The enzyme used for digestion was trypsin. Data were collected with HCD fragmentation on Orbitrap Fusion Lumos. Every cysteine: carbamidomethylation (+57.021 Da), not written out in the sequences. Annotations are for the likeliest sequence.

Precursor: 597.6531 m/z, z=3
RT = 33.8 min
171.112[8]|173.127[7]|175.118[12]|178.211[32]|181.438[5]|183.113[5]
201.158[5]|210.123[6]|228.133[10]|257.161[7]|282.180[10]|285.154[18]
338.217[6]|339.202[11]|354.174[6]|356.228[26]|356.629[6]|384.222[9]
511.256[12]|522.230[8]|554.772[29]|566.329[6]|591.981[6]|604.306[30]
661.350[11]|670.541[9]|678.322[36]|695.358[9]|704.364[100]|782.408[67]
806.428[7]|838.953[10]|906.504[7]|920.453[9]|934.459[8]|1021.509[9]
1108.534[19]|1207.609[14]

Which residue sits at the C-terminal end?
R, arginine.

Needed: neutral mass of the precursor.
1789.937 Da, i.e. (m/z − 1.00728) × 3.

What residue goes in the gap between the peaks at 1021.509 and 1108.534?
That is a gap of 87.025, so it matches serine (S) (residue mass 87.032).

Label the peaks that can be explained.
171.112 -> int. GL, 175.118 -> y1, 210.123 -> b3-18, 228.133 -> b3, 257.161 -> a4, 285.154 -> b4, 356.228 -> a5, 384.222 -> b5, 511.256 -> y9(2+), 522.230 -> y4, 554.772 -> y10(2+), 566.329 -> b7-18, 604.306 -> y11(2+), 678.322 -> y6, 695.358 -> y13-18(2+), 704.364 -> y13(2+), 782.408 -> y15(2+), 838.953 -> y16(2+), 920.453 -> y8, 1021.509 -> y9, 1108.534 -> y10, 1207.609 -> y11

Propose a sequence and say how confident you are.
GGLGVSIVSTNKGVMTDR
ID confidence: 99%
Also possible: n/a

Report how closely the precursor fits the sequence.
The deviation from the calculated m/z of 597.6525 is +1.0 ppm.

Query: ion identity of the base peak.
Peak at m/z 704.364, assigned y13(2+): the last 13 residues (SIVSTNKGVMTDR), charge 2+.